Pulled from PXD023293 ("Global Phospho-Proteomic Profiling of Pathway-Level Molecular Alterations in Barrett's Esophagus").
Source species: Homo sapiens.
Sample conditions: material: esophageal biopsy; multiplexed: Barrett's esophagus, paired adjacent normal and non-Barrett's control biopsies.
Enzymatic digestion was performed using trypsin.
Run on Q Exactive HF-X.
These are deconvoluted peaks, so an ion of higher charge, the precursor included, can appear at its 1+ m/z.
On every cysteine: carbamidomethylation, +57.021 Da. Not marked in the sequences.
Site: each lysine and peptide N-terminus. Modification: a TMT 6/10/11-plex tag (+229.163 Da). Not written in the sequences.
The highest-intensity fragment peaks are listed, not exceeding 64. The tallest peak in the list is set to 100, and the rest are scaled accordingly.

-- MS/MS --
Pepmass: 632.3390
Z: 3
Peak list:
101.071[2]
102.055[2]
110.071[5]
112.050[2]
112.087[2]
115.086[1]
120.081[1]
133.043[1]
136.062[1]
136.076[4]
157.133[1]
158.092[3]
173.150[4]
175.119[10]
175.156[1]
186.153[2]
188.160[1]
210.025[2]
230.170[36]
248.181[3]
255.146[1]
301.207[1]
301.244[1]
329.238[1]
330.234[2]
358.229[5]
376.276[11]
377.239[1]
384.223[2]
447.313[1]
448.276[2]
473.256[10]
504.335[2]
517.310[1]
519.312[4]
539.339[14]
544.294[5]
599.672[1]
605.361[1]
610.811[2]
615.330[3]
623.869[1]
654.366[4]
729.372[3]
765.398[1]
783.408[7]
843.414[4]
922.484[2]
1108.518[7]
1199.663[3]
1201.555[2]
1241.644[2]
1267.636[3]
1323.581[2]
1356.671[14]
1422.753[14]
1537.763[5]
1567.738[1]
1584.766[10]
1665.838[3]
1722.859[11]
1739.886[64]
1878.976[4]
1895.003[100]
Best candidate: QDAANNLREDYK - almost certain
Modifications: only the fixed ones; Chemical formula: C75[13C]8H133N21[15N]2O27; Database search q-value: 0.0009; Taxon: Homo sapiens; Termini: one end was not made by the enzyme; Stretches of unproven order: L7-R8
What each peak is: p (1895.003), cleaved tag (230.170), b10 (1356.671), y2 (539.339), y10 (1422.753), y1 (376.276), b2 (473.256), y4 (783.408), b1 (358.229), b3 (544.294), immonium Y (136.076), b6 (843.414), y3 (654.366), b4 (615.330), b5 (729.372), immonium R-NH3 (112.087), y5-NH3 (922.484), a1 (330.234), b9 (1241.644), immonium E (102.055), immonium Q (101.071), y4-H2O (765.398)